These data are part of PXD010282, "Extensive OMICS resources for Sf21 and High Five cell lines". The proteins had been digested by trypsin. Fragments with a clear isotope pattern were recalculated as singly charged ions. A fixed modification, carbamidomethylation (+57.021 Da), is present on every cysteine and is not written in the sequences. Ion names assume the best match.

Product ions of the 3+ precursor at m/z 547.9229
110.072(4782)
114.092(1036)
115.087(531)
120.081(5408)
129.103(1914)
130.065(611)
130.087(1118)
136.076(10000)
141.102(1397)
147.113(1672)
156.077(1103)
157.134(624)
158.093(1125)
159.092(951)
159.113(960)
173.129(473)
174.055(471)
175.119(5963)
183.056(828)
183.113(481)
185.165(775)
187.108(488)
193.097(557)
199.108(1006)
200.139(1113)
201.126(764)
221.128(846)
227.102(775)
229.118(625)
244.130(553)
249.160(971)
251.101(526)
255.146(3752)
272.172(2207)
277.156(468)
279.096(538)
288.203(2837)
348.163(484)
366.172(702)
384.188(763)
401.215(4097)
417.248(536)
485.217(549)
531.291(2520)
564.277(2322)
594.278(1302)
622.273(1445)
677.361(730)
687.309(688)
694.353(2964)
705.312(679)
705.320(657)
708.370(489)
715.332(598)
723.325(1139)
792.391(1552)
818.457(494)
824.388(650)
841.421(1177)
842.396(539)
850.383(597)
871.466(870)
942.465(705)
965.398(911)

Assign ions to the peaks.
imm. Y	136.076
y1-NH3	158.093
imm. W	159.092
y1	175.119
b2-NH3	227.102
b2	244.130
y3-NH3	384.188
y3	401.215
y4	564.277
y5	677.361
b6	687.309
y6	792.391
b7	850.383
b8	965.398

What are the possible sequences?
KDEAWGYDLYPER (near certain, 99%)

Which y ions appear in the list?
y1, y3, y4, y5 and y6.

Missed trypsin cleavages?
1, on the C-terminal side of K1.

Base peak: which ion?
You are looking at imm. Y at m/z 136.076, which corresponds to the immonium ion of tyrosine.

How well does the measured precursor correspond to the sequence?
The theoretical value, m/z 547.9230, yields a relative error of -0.1 ppm.